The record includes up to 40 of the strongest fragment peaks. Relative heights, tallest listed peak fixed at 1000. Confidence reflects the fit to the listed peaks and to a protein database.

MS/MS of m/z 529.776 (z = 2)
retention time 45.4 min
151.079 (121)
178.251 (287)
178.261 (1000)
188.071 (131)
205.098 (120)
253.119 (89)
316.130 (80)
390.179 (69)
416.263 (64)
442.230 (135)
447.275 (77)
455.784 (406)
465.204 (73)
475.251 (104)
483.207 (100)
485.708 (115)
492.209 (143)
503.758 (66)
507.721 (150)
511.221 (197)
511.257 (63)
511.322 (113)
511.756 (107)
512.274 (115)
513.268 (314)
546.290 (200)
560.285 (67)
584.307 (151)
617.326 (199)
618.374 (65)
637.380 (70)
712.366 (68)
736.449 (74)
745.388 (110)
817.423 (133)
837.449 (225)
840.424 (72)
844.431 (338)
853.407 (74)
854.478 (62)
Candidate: AEIGAAAQQSL 99%
Calculated mass: 1057.5404 Da | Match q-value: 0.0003 | Taxon: Homo sapiens | Neutral mass: 1057.537 Da
Labelled peaks: 442.230 (b5+), 475.251 (y4+), 513.268 (b6+), 546.290 (y5+), 584.307 (b7+), 617.326 (y6+), 712.366 (b8+), 745.388 (y8+), 840.424 (b9+)

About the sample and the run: Sample species: Homo sapiens. Sample details: material: brain tumor tissue; clinical group: medulloblastoma; extract: HLA class I immunoprecipitation (W6/32). Undigested sample; no protease applied. The fragmentation method was CID, and the measurements were made on Orbitrap Fusion Lumos.